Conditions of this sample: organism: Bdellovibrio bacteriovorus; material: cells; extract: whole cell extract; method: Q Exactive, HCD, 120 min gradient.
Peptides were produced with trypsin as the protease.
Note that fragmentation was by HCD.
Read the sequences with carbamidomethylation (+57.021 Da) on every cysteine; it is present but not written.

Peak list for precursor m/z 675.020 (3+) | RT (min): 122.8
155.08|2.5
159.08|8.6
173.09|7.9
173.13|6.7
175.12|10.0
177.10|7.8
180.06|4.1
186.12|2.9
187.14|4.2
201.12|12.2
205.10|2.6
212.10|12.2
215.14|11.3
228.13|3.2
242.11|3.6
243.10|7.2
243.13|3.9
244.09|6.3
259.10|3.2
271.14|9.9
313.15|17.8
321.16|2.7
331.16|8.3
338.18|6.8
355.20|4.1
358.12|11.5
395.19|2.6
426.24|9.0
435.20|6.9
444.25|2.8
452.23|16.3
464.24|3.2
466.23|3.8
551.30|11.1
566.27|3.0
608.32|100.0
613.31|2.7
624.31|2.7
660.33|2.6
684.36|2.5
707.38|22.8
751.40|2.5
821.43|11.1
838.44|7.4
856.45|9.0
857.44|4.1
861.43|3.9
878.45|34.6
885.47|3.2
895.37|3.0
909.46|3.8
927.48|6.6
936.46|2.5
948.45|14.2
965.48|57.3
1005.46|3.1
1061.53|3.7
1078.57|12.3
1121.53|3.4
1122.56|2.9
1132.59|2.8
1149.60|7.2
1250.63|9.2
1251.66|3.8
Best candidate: ASATIESLTALSGNVGVNYR
ID confidence: 99%
Also possible: -
Elemental formula: C86H143N25O31 | Monoisotopic mass: 2022.0382 Da | Protein match: Uncharacterized protein (B9G79_09075, A0A1Z3NDC5) | Protein positions: 88-107 | Organism: Bdellovibrio bacteriovorus | Stretches of unproven order: A1-S2, A3-T4, E6-S7, L8-T9
Fragment matches:
* 155.08 = int(AT-H2O)
* 159.08 = b2
* 173.09 = int(AT)
* 173.13 = int(SL-CO)
* 175.12 = y1
* 187.14 = int(TI-CO)
* 201.12 = int(SL)
* 212.10 = b3-H2O
* 215.14 = int(TI)
* 243.13 = int(IE)
* 259.10 = int(SGN)
* 271.14 = int(GNV)
* 313.15 = b4-H2O
* 321.16 = y2-NH3
* 331.16 = b4
* 338.18 = y2
* 426.24 = b5-H2O
* 435.20 = y3-NH3
* 444.25 = b5
* 452.23 = y3
* 551.30 = y4
* 608.32 = y5
* 660.33 = b7
* 707.38 = y6
* 821.43 = y7
* 838.44 = y16-NH3++
* 856.45 = b9-H2O
* 878.45 = y8
* 927.48 = b10-H2O
* 948.45 = y9-NH3
* 965.48 = y9
* 1061.53 = y10-NH3
* 1078.57 = y10
* 1149.60 = y11